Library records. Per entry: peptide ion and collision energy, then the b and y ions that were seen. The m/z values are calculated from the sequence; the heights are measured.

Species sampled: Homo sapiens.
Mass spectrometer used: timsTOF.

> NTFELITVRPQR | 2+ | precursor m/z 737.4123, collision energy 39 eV
363.166	516	b3
400.230	999	y3
492.209	856	b4
556.331	340	y4
605.293	494	b5
655.400	801	y5
718.377	560	b6
756.448	900	y6
819.425	549	b7
869.532	516	y7
982.616	856	y8
1074.594	384	b9
1111.658	274	y9

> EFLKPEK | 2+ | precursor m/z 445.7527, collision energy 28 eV
373.208	999	y3
390.202	467	b3
501.303	671	y4
614.387	252	y5
744.393	231	b6
761.456	424	y6

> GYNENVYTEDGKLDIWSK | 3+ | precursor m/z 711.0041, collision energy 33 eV
335.135	503	b3
381.213	804	y6^2+
420.224	950	y3
464.178	430	b4
646.330	999	y11^2+
648.335	731	y5
677.289	366	b6
727.862	674	y12^2+
761.419	569	y6
777.396	641	y13^2+
834.417	845	y14^2+
898.939	617	y15^2+
946.536	73	y8
955.960	763	y16^2+
1061.563	788	y9
1454.716	89	y12

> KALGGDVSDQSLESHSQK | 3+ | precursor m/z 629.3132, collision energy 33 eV
313.223	715	b3
358.172	738	y6^2+
362.203	585	y3
458.230	176	y8^2+
499.262	329	y4
522.259	409	y9^2+
529.759	403	b11^2+
542.293	851	b6
586.294	465	y5
586.301	431	b12^2+
623.289	329	y11^2+
641.362	443	b7
672.823	590	y12^2+
715.337	500	y6
728.394	324	b8
758.847	465	y14^2+
787.358	477	y15^2+
828.421	199	y7
843.421	931	b9
843.900	414	y16^2+
870.413	999	b17^2+
879.419	460	y17^2+
915.453	392	y8
971.479	62	b10
1043.512	307	y9
1058.511	51	b11
1171.595	477	b12

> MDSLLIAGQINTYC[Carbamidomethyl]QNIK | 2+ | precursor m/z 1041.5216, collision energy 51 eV
247.075	518	b2
334.107	656	b3
447.191	512	b4
502.298	443	y4
560.275	506	b5
662.329	999	y5
673.359	693	b6
744.396	493	b7
801.417	412	b8
825.392	830	y6
926.440	425	y7
929.476	599	b9
1040.483	250	y8
1042.560	256	b10
1153.567	319	y9
1257.651	300	b12
1281.626	462	y10
1338.647	337	y11
1409.684	362	y12
1522.768	556	y13
1635.852	362	y14